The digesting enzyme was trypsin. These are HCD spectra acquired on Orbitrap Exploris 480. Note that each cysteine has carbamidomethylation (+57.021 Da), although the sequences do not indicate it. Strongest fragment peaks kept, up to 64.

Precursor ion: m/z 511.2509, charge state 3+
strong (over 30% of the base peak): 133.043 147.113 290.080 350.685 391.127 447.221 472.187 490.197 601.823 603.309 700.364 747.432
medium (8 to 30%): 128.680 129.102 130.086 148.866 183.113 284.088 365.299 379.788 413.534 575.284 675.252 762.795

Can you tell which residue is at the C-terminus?
K, that is, lysine.

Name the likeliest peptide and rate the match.
  CETVLQTPGVANDK	very strong

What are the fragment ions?
129.102 y1-H2O
130.086 y1-NH3
133.043 a1
147.113 y1
290.080 b2
350.685 y7^2
391.127 b3
447.221 y4
472.187 b4-H2O
490.197 b4
603.309 y6
700.364 y7

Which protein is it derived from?
alpha-1,2-Mannosidase (LOC113495555, A0A7E5VP90), residues 757 to 770.

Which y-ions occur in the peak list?
y1, y4, y6 and y7.

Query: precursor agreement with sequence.
The calculated m/z is 511.2522, so the error is -2.6 ppm.